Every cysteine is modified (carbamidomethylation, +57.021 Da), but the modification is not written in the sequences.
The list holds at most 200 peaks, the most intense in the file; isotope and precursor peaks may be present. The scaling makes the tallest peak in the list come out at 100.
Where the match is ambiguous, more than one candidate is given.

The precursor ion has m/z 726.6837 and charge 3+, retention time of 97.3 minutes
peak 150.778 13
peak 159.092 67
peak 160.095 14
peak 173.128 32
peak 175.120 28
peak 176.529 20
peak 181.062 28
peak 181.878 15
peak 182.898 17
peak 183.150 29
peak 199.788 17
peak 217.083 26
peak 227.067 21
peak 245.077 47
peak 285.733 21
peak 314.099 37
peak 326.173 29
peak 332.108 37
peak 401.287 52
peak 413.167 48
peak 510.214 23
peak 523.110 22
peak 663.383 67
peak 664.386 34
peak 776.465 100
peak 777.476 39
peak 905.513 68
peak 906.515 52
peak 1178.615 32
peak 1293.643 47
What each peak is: 175.120 [y1 +R], 401.287 [y3 +LI], 663.383 [y5 +FD], 776.465 [y6 +I], 905.513 [y7 +E], 1178.615 [y9 +SW], 1293.643 [y10 +D], 245.077 [b2 +DE], 332.108 [b3 +S], 227.067 [b2-H2O], 314.099 [b3-H2O], 413.167 [b4-H2O], 217.083 [a2], 326.173 [int DPI], 159.092 [Imm-W], 160.095 [Imm-W+i], 664.386 [y5+i], 906.515 [y7+i]
Top hit: DESVEDPIDSWEIFDLIR (confidence 99%)
Chemical formula: C97H144N22O35
Intensity explained: 74%
Bonds covered: 9 of 17
Observed mass: 2177.029 Da
Stretches of unproven order: D1-E2, V4-I8, S10-W11, F14-D15

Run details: Proteins were subjected to digestion with trypsin. Fragmentation method: HCD.